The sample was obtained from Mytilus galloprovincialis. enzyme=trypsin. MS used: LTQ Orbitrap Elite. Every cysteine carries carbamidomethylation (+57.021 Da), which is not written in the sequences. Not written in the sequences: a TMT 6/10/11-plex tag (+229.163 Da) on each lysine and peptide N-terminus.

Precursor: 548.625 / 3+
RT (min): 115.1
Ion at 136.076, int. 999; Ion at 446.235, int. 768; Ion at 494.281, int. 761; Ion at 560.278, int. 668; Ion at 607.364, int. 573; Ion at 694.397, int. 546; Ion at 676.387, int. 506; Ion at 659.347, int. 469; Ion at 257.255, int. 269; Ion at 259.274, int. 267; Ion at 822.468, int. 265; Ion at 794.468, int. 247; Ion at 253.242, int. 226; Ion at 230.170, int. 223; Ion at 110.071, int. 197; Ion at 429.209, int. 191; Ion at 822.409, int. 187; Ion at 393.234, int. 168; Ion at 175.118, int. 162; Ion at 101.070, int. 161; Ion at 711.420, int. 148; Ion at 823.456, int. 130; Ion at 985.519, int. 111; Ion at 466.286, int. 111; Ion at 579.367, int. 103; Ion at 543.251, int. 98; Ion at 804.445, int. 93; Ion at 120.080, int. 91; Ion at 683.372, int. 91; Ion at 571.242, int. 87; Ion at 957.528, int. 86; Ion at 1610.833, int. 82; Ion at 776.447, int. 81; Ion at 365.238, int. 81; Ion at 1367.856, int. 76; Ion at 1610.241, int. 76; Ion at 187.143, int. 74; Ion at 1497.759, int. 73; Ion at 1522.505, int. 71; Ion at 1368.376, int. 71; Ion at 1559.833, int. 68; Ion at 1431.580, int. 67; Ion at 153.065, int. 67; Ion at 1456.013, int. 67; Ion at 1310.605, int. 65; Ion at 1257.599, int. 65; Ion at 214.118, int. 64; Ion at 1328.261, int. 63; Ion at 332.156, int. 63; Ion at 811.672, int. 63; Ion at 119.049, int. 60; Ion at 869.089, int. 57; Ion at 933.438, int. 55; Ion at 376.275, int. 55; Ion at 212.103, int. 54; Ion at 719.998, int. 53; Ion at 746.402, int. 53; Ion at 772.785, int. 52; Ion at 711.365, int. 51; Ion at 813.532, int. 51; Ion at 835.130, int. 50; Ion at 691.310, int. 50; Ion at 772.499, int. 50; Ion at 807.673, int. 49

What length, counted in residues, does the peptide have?
12 residues.

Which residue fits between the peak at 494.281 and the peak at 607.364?
Between the peaks lies a gap of 113.083, matching leucine or isoleucine (L/I), for which the residue mass is 113.084.

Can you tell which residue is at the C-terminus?
R, that is, arginine.

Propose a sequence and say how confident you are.
YTLSQYVNPSSR
Match confidence: secure, 99%

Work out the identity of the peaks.
175.118 [y1+], 446.235 [y4+], 560.278 [y5+], 659.347 [y6+], 822.409 [y7+], 393.234 [b1+], 494.281 [b2+], 607.364 [b3+], 694.397 [b4+], 985.519 [b6+], 332.156 [y3-NH3+], 429.209 [y4-NH3+], 543.251 [y5-NH3+], 933.438 [y8-NH3+], 676.387 [b4-H2O+], 804.445 [b5-H2O+], 365.238 [a1+], 466.286 [a2+], 579.367 [a3+], 957.528 [a6+], 212.103 [internal NP], 214.118 [internal VN], 101.070 [Imm-Q], 136.076 [Imm-Y], 230.170 [cleaved tag]

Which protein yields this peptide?
WSC domain-containing protein (MGAL_10B078032, A0A8B6CJD5), residues 173 to 184; the same sequence is also encoded elsewhere (other genes: 3).

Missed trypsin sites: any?
None present.

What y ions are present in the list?
y1, y4, y5, y6 and y7.

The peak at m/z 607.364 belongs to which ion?
m/z 607.364 is assigned as b3+, that is, the first 3 residues (YTL), charge 1+.